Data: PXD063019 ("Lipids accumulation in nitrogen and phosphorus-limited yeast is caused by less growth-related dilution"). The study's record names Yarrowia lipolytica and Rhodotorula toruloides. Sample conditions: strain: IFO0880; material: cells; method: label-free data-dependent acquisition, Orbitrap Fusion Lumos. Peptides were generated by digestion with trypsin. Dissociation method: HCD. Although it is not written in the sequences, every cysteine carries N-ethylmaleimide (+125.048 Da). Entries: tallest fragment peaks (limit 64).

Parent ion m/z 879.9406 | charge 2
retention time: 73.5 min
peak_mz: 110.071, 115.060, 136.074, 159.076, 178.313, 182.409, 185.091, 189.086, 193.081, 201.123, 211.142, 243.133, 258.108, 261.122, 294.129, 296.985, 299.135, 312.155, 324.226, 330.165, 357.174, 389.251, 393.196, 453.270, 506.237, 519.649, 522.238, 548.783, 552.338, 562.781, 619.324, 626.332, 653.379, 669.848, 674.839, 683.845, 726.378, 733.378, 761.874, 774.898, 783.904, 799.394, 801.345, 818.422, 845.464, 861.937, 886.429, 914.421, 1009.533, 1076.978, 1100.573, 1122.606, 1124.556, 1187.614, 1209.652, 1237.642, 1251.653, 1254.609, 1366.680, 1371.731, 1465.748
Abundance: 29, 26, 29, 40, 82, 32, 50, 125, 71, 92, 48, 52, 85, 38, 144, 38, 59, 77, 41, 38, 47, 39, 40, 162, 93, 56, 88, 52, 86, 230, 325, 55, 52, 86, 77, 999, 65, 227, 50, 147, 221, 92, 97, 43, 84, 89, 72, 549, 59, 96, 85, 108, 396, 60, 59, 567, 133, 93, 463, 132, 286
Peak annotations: y2+ +SS 193.081, y3+ +T 294.129, y4+ +V 393.196, y5+ +E 522.238, y8+ +PLI 845.464, b8+ 914.421, b9++ +P 506.237, b10+ +L 1124.556, b10++ 562.781, b11+ +I 1237.642, b11++ 619.324, b12+ +E 1366.680, b12++ 683.845, b13+ +V 1465.748, b13++ 733.378, b14++ +T 783.904, b12-H2O++ 674.839, b14-H2O++ 774.898, b15-H2O++ 818.422, a2+ 185.091, a8+ 886.429, a11+ 1209.652, internal ST 189.086, internal VT 201.123, internal IP 211.142, internal IE 243.133, internal EVT-H2O 312.155, internal IPL 324.226, internal EVT 330.165, internal PLIE 453.270, internal PLIEV 552.338
Putative peptide: DPSTEDRIPLIEVTSS, probability 99%
Calculated mass: 1757.8683 Da; Matched intensity: 75%; Taxon: Rhodotorula toruloides; Precursor neutral mass: 1757.867 Da; Cleavage: one end was not made by the enzyme; Residues the ladder does not order: D1-I8